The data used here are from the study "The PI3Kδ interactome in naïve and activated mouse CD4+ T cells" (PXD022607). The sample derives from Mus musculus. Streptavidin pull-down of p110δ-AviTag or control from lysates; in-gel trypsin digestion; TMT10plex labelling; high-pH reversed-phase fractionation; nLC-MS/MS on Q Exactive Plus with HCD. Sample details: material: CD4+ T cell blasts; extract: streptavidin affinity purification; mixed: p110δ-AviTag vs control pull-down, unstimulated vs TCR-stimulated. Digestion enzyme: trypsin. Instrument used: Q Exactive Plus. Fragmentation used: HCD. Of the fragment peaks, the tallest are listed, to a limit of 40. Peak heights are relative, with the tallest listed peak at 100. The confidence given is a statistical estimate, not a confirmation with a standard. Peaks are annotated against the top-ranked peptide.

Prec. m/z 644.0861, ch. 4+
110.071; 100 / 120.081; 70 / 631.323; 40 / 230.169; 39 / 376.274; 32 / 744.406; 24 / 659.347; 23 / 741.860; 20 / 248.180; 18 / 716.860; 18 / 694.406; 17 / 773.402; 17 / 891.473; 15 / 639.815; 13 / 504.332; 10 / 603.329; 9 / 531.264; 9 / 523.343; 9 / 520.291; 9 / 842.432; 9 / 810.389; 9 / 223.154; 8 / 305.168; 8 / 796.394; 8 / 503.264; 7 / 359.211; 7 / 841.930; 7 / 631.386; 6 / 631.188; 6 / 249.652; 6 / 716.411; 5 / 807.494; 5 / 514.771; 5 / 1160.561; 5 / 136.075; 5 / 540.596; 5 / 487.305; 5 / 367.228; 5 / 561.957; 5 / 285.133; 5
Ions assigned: 376.274 [y1] | 523.343 [y2] | 694.406 [y4] | 807.494 [y5] | 716.860 [y10^2] | 773.402 [y11^2] | 841.930 [y12^2] | 359.211 [b1] | 503.264 [b3] | 631.323 [b4] | 744.406 [b5] | 891.473 [b6] | 514.771 [b7^2] | 639.815 [b9^2] | 741.860 [b11^2] | 810.389 [b12^2] | 540.596 [b12^3] | 603.329 [a4] | 716.411 [a5] | 285.133 [int(FH)] | 110.071 [imm. H] | 120.081 [imm. F] | 230.169 [cleaved tag] | 842.432 [y12^2 iso1]
Peptide call: (+229.16)-ESGQLFHIDFGHFLGNFK(+229.16) with a sodium ion in place of a proton (+21.982 Da); the site is not settled - 90%